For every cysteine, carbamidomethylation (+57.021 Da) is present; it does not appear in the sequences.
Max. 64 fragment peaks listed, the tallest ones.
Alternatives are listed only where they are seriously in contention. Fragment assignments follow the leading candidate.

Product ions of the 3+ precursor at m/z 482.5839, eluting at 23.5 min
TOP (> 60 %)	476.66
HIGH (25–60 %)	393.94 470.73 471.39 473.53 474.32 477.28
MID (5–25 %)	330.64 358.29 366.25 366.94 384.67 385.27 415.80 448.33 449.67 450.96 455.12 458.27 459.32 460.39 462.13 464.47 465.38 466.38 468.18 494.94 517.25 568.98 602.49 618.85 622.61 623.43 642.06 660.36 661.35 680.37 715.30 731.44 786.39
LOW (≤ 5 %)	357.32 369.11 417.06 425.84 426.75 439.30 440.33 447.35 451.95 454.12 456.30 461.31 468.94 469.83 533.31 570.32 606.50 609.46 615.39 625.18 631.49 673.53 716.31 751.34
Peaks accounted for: 458.27 (y4); 660.36 (y6 +N(deam)S); 731.44 (y7 +A); 366.25 (y7++); 465.38 (y9++ +PT); 622.61 (y12++ +RAS); 517.25 (b5); 715.30 (b7 +PT); 358.29 (b7++); 786.39 (b8 +A); 393.94 (b8++); 494.94 (b10++ +N(deam)S); 384.67 (b8-H2O++); 476.66 (prec-H2O+++); 661.35 (y6 13C); 716.31 (b7 13C)
Leading candidate: SDRASPTAN(deam)SGLLR
Estimated confidence: 0.95
Modifications: deamidation on N9
Molecular formula: C58H100N20O23
Calculated mass: 1444.7270 Da
Mass error: +2.0 ppm
Intensity explained: 38%
Bonds covered: 5 of 13
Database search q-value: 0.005
Order not fixed by the main ion series: S1-D2, R3-S5, P6-T7, N9-S10, G11-R14

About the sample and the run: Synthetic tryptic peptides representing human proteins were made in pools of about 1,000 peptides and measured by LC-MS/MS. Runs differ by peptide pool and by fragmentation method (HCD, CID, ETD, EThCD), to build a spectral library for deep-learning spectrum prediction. Instrument: Orbitrap Fusion ETD (fragmentation by CID). The fragment scans are low resolution (about ±0.5 m/z). Sample: chemically synthesised peptides.